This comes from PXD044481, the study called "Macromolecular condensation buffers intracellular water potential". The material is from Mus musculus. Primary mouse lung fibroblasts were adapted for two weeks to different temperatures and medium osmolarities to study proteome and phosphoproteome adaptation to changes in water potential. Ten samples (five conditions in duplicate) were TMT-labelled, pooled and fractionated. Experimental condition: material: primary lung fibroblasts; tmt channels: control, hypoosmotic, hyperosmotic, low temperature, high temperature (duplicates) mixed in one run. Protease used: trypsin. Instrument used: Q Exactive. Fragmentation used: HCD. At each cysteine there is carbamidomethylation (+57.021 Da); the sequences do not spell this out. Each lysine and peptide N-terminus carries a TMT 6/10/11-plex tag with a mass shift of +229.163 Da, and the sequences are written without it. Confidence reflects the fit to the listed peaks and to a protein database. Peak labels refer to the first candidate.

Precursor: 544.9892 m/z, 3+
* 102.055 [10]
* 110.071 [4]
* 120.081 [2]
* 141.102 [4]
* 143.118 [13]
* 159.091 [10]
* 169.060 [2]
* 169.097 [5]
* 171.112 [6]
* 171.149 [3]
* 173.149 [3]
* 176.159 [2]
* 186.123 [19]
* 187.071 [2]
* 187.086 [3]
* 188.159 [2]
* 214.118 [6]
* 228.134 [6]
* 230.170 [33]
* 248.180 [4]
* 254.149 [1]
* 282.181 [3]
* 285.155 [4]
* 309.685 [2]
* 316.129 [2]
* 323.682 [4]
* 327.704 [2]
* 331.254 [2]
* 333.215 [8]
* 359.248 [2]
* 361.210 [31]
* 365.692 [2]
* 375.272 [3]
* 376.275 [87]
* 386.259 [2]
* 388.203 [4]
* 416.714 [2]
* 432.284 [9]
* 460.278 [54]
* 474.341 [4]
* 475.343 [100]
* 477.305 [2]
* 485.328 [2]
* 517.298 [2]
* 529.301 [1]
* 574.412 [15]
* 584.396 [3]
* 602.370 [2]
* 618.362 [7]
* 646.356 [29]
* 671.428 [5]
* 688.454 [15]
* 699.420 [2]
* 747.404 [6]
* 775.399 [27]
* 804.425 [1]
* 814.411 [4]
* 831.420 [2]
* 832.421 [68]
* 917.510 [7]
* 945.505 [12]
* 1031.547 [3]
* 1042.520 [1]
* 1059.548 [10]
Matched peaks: [(376.275, "y1 +K"), (475.343, "y2 +V"), (574.412, "y3 +V"), (688.454, "y4 +N"), (361.210, "b1 +M"), (832.421, "b5"), (945.505, "b6 +L"), (1059.548, "b7 +N"), (359.248, "y1-NH3"), (671.428, "y4-NH3"), (814.411, "b5-H2O"), (1042.520, "b7-NH3"), (333.215, "a1"), (804.425, "a5"), (917.510, "a6"), (186.123, "internal NV-CO"), (214.118, "internal NV"), (228.134, "internal LN"), (230.170, "cleaved tag")]
Call: MPLTCLNVVK (toss-up); or MPLTCLVNVK (long shot)
These differ by one swap of neighbours.